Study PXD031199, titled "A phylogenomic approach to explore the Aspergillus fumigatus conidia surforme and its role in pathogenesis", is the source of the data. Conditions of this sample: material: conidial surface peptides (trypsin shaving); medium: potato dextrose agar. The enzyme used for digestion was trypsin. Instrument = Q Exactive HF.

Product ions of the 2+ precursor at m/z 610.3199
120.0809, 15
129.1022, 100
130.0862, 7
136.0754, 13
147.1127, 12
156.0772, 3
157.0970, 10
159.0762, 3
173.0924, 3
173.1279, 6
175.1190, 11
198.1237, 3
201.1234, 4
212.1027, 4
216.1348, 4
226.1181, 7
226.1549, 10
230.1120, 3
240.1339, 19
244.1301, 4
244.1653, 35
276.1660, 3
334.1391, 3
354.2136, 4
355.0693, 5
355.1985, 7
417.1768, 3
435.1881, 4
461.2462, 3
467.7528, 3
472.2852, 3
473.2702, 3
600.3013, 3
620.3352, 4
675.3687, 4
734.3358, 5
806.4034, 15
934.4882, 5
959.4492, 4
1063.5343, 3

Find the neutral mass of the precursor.
Take the m/z, subtract 1.00728, multiply what remains by 2, and you get 1218.625 Da.

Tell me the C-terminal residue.
K, that is, lysine.

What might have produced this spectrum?
GVEKGEFTQPK - 99%

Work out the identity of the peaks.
[(120.0809, "imm. F"), (129.1022, "a2"), (130.0862, "y1-NH3"), (147.1127, "y1"), (157.0970, "b2"), (198.1237, "int QP-CO"), (212.1027, "int TQ-H2O"), (226.1181, "int QP"), (226.1549, "y2-H2O"), (230.1120, "int TQ"), (244.1653, "y2"), (334.1391, "int GEF"), (354.2136, "y3-H2O"), (355.1985, "y3-NH3"), (435.1881, "int GEFT"), (467.7528, "y8 2+"), (473.2702, "y4"), (600.3013, "b6"), (620.3352, "y5"), (806.4034, "y7"), (959.4492, "b9-NH3"), (1063.5343, "y9")]

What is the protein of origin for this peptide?
Histone H1 (IFM46972_01954, A0A8H3N7C8, Aspergillus udagawae), residues 72 to 82; the same sequence is also encoded elsewhere (other genes: 5).

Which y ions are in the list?
y1, y2, y4, y5, y7, y8 and y9.

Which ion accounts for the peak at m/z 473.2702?
The signal at m/z 473.2702 is annotated y4: the last 4 residues (TQPK), charge 1+.